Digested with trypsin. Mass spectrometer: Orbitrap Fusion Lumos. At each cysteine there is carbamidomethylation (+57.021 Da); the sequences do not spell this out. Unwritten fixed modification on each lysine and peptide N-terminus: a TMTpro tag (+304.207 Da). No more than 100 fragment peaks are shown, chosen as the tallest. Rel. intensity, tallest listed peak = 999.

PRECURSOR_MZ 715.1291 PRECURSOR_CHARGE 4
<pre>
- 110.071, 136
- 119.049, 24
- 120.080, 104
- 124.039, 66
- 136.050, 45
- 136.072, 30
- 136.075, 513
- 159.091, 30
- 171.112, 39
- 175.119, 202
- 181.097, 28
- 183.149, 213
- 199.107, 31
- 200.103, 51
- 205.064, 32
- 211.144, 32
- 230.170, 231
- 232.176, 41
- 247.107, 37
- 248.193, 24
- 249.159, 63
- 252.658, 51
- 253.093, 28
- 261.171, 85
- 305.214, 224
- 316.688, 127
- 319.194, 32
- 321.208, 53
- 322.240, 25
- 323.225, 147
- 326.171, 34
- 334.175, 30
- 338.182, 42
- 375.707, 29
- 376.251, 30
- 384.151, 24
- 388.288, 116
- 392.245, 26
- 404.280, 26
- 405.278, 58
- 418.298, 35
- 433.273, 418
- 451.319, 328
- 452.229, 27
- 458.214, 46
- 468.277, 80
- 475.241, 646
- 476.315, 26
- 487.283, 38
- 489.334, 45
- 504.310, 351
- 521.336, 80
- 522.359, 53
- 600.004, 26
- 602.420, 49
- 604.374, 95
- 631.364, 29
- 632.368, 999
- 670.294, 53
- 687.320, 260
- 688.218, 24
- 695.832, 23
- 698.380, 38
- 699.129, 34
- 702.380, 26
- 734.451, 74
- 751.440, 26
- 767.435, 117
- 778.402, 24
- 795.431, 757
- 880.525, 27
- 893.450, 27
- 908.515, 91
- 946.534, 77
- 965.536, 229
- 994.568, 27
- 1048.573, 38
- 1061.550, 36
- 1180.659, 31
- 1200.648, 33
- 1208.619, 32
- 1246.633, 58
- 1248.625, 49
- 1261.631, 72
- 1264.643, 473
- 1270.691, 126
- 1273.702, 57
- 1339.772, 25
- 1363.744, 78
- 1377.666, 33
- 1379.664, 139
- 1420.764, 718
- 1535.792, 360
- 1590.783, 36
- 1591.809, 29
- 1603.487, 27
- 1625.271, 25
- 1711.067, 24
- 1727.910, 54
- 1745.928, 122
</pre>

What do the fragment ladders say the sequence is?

Neutral mass 2856.487 Da (precursor m/z 715.1291, 4+).

Series: y; read from: C-terminus; start: water plus a proton (19.018):
y1 175.119: +156.101 = R
y2 338.182: +163.063 = Y
y3 475.241: +137.059 = H
y5 687.320: +212.079 = a gap, perhaps D + P
y(n) 1363.744: +676.424 = an open gap
y(n) 1420.764: +57.020 = G
y(n) 1535.792: +115.028 = possibly D
y(n) 1745.928: +210.136 = a gap, perhaps L/I + P
Gap between the last y ion and the whole peptide (MH+): 1111.57 = an open gap

The b series is read from the N-terminus and starts from a proton (1.007):
b1 433.273: +432.266 = Q with the terminal +304.21
b2 504.310: +71.037 = A
b3 632.368: +128.058 = Q
b4 795.431: +163.063 = Y
b5 908.515: +113.084 = L/I
b6 965.536: +57.021 = G
b(n) 1591.809: +626.273 = an open gap

The complement of y 1745.928 lies 147.04 from b 965.536: M(+15.99)
The complement of y 1363.744 lies 97.05 from b 1591.809: P
The complement of y 687.320 lies 579.37 from b 1591.809: a gap, perhaps F + K(+304.21)

That gives QAQYLGM[+15.9949][gap 210.136][gap 115.028]GP[gap 579.37][gap 212.079]HYR; these steps do not settle the rest. L is written for L/I.

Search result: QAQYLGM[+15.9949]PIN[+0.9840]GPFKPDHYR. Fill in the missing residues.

210.136 Da is PI, whose residues add up to 210.137.
115.028 Da is N[+0.9840], whose residues add up to 115.027.
579.37 Da is FK[+304.2071], whose residues add up to 579.371.
212.079 Da is PD, whose residues add up to 212.080.
Total: 2856.488 Da calculated, 2856.487 Da from the precursor.

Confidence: 0.98
Peak assignments: {"immonium H": 110.071, "immonium F": 120.080, "immonium Y": 136.075, "int LG": 171.112, "y1": 175.119, "int PI-CO": 183.149, "int AQ": 200.103, "int GM[+15.9949]": 205.064, "int PI": 211.144, "int DH": 253.093, "tag ion": 305.214, "int PIN[+0.9840]": 326.171, "int YLG": 334.175, "y2": 338.182, "a1": 405.278, "b1": 433.273, "y3-NH3": 458.214, "y3": 475.241, "a2": 476.315, "b2-NH3": 487.283, "b2": 504.310, "a3": 604.374, "b3": 632.368, "y5-NH3": 670.294, "y5": 687.320, "precursor-CH4SO⁴⁺": 699.129, "int GPFK": 734.451, "a4": 767.435, "b4-NH3": 778.402, "b4": 795.431, "a5": 880.525, "b5": 908.515, "b6": 965.536, "b7-CH4SO": 1048.573, "y8": 1363.744, "y9": 1420.764, "y10": 1535.792, "b12": 1591.809, "y12-H2O": 1727.910, "y12": 1745.928}